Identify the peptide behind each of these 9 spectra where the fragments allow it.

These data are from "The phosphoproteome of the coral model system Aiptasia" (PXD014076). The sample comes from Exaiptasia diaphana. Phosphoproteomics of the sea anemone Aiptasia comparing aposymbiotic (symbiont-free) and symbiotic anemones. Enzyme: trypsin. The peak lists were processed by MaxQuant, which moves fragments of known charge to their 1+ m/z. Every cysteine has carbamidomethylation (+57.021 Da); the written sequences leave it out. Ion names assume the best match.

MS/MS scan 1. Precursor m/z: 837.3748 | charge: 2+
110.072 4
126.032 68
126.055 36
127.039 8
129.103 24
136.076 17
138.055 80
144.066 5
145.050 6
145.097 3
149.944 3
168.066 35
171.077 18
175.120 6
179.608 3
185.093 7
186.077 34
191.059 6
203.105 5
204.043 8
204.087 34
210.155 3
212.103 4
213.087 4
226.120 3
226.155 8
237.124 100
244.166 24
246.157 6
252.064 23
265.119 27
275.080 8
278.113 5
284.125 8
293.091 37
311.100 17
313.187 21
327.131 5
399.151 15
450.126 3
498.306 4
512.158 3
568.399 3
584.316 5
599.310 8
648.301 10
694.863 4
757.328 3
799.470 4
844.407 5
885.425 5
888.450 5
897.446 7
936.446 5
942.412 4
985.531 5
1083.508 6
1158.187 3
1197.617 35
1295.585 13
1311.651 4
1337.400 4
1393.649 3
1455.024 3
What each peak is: 129.103 [y(1)-H2O] | 136.076 [Imm-Y] | 226.155 [y(2)-H2O] | 237.124 [a(2)] | 244.166 [y(2)] | 265.119 [b(2)] | 284.125 [internal PDA] | 313.187 [y(3)-H3PO4] | 327.131 [internal NPD] | 399.151 [internal PDAD] | 498.306 [y(5)-H3PO4] | 599.310 [y(12)-H3PO4 2+] | 648.301 [y(12) 2+] | 799.470 [y(8)-H3PO4] | 897.446 [y(8)] | 985.531 [y(10)-H3PO4] | 1083.508 [y(10)] | 1197.617 [y(12)-H3PO4] | 1295.585 [y(12)] | 1311.651 [y(13)-H3PO4]
ID: TYNPDADSTIGKS(ph)PK (almost certain, 98%)
Chemical formula: C68H109N18O29P
Calculated mass: 1672.7345 Da
Precursor mass error: +0.3 ppm
Share of listed intensity explained: 39%
Order not fixed by the main ion series: T1-Y2, P4-D5, A6-D7, S8-S13, P14-K15

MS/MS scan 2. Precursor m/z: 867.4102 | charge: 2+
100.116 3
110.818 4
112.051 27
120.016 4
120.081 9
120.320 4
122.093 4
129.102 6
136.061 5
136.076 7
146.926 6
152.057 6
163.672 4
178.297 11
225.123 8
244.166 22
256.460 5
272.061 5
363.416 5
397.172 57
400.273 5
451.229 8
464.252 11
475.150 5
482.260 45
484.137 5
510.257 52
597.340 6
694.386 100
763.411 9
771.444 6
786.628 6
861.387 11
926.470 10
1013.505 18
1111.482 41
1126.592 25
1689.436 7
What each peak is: 129.102 [y(1)-H2O] | 136.076 [Imm-Y] | 225.123 [b(2)] | 244.166 [y(2)] | 397.172 [b(4)] | 451.229 [internal PPQQ] | 482.260 [a(5)] | 510.257 [b(5)] | 597.340 [y(5)] | 694.386 [y(6)] | 763.411 [y(7)-H3PO4] | 861.387 [y(7)] | 926.470 [y(8)-H3PO4] | 1013.505 [y(9)-H3PO4] | 1111.482 [y(9)] | 1126.592 [y(10)-H3PO4]
ID: (pyro)-QLDGILSYS(ph)PPQQPK (almost certain, 99%)
Chemical formula: C75H117N18O27P
Calculated mass: 1732.8073 Da
Precursor mass error: -0.8 ppm
Share of listed intensity explained: 75%
Order not fixed by the main ion series: Q1-L2, D3-G4, S7-Y8, P11-Q13, P14-K15

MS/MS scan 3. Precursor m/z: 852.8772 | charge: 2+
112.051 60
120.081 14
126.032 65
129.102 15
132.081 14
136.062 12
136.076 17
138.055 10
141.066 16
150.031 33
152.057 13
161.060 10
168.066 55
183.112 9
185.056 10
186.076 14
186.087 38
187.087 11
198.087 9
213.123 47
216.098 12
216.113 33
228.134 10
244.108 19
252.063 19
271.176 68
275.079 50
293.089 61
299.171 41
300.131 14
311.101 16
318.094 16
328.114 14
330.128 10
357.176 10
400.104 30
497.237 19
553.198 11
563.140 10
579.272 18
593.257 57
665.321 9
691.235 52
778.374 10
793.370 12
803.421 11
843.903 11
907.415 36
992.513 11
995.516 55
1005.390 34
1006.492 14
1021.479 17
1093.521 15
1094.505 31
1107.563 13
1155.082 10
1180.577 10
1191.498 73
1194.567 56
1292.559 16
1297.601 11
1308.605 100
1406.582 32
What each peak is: 120.081 [Imm-F] | 186.087 [b(3)] | 271.176 [a(4)] | 299.171 [b(4)] | 318.094 [y(3)-H3PO4] | 497.237 [b(6)-NH3] | 563.140 [y(4)] | 593.257 [y(5)-H3PO4] | 691.235 [y(5)] | 793.370 [y(7)-H3PO4] | 907.415 [y(8)-H3PO4] | 1005.390 [y(8)] | 1006.492 [y(9)-H3PO4] | 1093.521 [y(10)-H3PO4] | 1191.498 [y(10)] | 1194.567 [y(11)-H3PO4] | 1292.559 [y(11)] | 1308.605 [y(12)-H3PO4] | 1406.582 [y(12)]
ID: GGAINTSVNSIKFDS(ph)D (almost certain, 99%)
Chemical formula: C68H110N19O30P
Calculated mass: 1703.7404 Da
Precursor mass error: -0.3 ppm
Share of listed intensity explained: 43%
Order not fixed by the main ion series: G1-A3, S7-V8, N9-I11, F13-D16

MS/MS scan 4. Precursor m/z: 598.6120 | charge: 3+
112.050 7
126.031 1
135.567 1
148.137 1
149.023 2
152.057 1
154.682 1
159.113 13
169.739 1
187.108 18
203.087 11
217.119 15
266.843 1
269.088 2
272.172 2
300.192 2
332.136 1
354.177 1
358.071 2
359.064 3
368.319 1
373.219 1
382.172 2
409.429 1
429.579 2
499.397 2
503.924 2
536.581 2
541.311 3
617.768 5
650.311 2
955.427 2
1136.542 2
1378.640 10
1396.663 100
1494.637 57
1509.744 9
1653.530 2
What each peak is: 159.113 [a(2)] | 187.108 [b(2)] | 272.172 [y(2)] | 300.192 [b(3)] | 373.219 [y(3)] | 536.581 [y(13) 3+] | 541.311 [y(5)-H3PO4] | 617.768 [y(10) 2+] | 650.311 [y(11)-H3PO4 2+] | 1136.542 [y(10)-H3PO4] | 1396.663 [y(12)-H3PO4] | 1494.637 [y(12)] | 1509.744 [y(13)-H3PO4]
ID: SVIPYDQQSHVS(ph)TPR (more likely than not, 80%); or SVIPYDQQS(ph)HVSTPR (less likely, 15%)

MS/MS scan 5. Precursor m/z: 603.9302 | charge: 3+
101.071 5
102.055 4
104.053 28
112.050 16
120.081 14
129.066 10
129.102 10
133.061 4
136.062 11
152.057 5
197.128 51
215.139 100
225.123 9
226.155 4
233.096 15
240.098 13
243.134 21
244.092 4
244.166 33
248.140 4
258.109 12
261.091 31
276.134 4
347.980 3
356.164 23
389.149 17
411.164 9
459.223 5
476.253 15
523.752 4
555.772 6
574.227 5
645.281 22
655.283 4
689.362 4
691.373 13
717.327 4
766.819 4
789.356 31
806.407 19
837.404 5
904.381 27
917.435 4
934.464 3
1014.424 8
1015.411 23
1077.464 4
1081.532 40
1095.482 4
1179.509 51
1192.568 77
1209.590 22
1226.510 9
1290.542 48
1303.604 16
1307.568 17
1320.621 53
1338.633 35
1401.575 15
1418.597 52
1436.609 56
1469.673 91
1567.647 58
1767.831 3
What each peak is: 101.071 [Imm-Q] | 102.055 [a(1)] | 104.053 [Imm-M] | 120.081 [Imm-F] | 129.102 [y(1)-H2O] | 215.139 [a(2)] | 225.123 [b(2)-H2O] | 226.155 [y(2)-H2O] | 233.096 [internal ME-CO] | 240.098 [internal EQ-H2O] | 243.134 [b(2)] | 244.092 [internal QD] | 244.166 [y(2)] | 248.140 [internal QF-CO] | 258.109 [internal EQ] | 261.091 [internal ME] | 276.134 [internal QF] | 356.164 [b(3)-H2O] | 389.149 [internal MEQ] | 411.164 [y(3)] | 459.223 [internal QDSK] | 476.253 [y(4)-H3PO4] | 574.227 [y(4)] | 645.281 [y(10)-H2O 2+] | 691.373 [y(6)-H3PO4] | 789.356 [y(6)] | 806.407 [y(7)-H3PO4] | 904.381 [y(7)] | 934.464 [y(8)-H3PO4] | 1014.424 [y(8)-H2O] | 1015.411 [y(8)-NH3] | 1081.532 [y(9)-H3PO4] | 1179.509 [y(9)] | 1209.590 [y(10)-H3PO4] | 1290.542 [y(10)-NH3] | 1307.568 [y(10)] | 1338.633 [y(11)-H3PO4] | 1418.597 [y(11)-H2O] | 1436.609 [y(11)] | 1469.673 [y(12)-H3PO4] | 1567.647 [y(12)]
ID: EIMEQFQDSKYS(ph)PK (almost certain, 99%)
Chemical formula: C76H117N18O29PS
Calculated mass: 1808.7692 Da
Precursor mass error: -0.2 ppm
Share of listed intensity explained: 76%
Order not fixed by the main ion series: E1-I2, F6-Q7, S9-K10, P13-K14

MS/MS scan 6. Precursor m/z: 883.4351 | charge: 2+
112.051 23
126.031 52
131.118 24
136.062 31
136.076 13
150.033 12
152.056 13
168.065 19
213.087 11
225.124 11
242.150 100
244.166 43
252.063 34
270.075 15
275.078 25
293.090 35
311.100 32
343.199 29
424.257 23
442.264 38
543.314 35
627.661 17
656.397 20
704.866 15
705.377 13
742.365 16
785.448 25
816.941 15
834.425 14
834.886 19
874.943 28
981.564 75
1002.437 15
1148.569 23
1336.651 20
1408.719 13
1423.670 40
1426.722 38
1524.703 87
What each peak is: 225.124 [b(2)-NH3] | 242.150 [b(2)] | 244.166 [y(2)] | 343.199 [b(3)] | 424.257 [y(4)-H2O] | 442.264 [y(4)] | 543.314 [y(5)] | 656.397 [y(6)] | 785.448 [y(7)] | 981.564 [y(9)] | 1148.569 [y(10)] | 1336.651 [y(12)] | 1423.670 [y(13)] | 1426.722 [y(14)-H3PO4] | 1524.703 [y(14)]
ID: IQTSSTS(ph)PVELTPTPK (highly likely, 95%)
Chemical formula: C73H125N18O30P
Calculated mass: 1764.8547 Da
Precursor mass error: +0.6 ppm
Share of listed intensity explained: 55%
Order not fixed by the main ion series: I1-Q2, S5-T6, P8-V9, P13-T14, P15-K16

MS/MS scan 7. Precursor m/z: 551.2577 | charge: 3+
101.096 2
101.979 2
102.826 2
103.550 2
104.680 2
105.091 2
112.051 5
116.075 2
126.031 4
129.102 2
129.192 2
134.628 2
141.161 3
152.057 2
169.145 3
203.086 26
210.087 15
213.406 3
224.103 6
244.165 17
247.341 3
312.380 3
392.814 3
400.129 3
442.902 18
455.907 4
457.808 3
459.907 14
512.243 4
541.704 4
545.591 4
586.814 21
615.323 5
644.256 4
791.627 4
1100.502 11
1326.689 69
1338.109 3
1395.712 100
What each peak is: 129.102 [y(1)-H2O] | 244.165 [y(2)] | 442.902 [y(14) 3+] | 545.591 [precursor-NH3 3+] | 586.814 [y(12) 2+] | 615.323 [y(13) 2+] | 1326.689 [y(14)] | 1395.712 [y(15)-H3PO4]
ID: GTS(ph)PGPHLHSGSAAAPK (more likely than not, 70%); or GT(ph)SPGPHLHSGSAAAPK (less likely, 15%)

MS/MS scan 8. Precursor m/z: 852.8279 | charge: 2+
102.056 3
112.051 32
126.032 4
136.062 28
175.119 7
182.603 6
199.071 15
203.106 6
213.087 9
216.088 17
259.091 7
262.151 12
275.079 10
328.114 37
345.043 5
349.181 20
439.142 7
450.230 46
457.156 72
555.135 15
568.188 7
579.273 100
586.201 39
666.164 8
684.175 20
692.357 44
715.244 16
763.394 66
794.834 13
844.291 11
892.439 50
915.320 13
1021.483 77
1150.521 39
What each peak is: 102.056 [a(1)] | 175.119 [y(1)] | 259.091 [internal EE] | 262.151 [y(2)] | 328.114 [b(3)-H3PO4] | 349.181 [y(3)] | 450.230 [y(4)] | 457.156 [b(4)-H3PO4] | 555.135 [b(4)] | 579.273 [y(5)] | 586.201 [b(5)-H3PO4] | 666.164 [b(5)-H2O] | 684.175 [b(5)] | 692.357 [y(6)] | 715.244 [b(6)-H3PO4] | 763.394 [y(7)] | 844.291 [b(7)-H3PO4] | 892.439 [y(8)] | 915.320 [b(8)-H3PO4] | 1021.483 [y(9)] | 1150.521 [y(10)]
ID: (ac)-SDT(ph)EEEEAIETSSR (more likely than not, 80%); or (ac)-S(ph)DTEEEEAIETSSR (less likely, 15%)

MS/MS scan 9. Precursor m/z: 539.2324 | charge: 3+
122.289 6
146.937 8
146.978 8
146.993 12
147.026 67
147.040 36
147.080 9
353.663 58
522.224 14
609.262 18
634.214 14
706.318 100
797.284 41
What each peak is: 353.663 [y(6) 2+] | 522.224 [y(4)] | 609.262 [y(5)] | 634.214 [b(5)] | 706.318 [y(6)] | 797.284 [b(6)]
ID: S(ph)HSLEYLPSSMER (about even, 60%); or SHS(ph)LEYLPSSMER (less likely, 25%)